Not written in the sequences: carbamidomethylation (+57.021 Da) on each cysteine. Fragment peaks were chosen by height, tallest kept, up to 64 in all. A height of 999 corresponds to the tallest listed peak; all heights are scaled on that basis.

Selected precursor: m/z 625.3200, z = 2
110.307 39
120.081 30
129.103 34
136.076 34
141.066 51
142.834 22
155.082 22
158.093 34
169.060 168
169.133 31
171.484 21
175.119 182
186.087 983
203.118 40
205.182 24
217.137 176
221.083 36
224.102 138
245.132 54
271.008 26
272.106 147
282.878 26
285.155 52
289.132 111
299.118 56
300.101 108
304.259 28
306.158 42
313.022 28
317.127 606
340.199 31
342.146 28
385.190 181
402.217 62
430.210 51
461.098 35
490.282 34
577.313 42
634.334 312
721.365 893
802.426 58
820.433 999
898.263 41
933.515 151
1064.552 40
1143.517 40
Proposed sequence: ANMIVSGSAIMR
Confidence in the match: probable
Modifications: none
Molecular formula: C51H92N16O16S2
Mass error: -5.1 ppm
From protein: Ribulose-phosphate 3-epimerase (RPE, Q96AT9)
Residues: 191-202
Order taken from the database: A1-N2, A9-I10
Assigned peaks: 820.433 y8; 186.087 b2; 721.365 y7; 317.127 b3; 634.334 y6; 175.119 y1; 217.137 internal MI-CO; 169.060 b2-NH3; 933.515 y9; 289.132 a3; 300.101 b3-NH3; 402.217 y3-NH3; 802.426 y8-H2O; 299.118 b3-H2O; 245.132 internal MI; 430.210 b4; 306.158 y2; 577.313 y5; 1064.552 y10; 490.282 y4; 158.093 a2

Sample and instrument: The material is from Homo sapiens. Note that fragmentation was by HCD.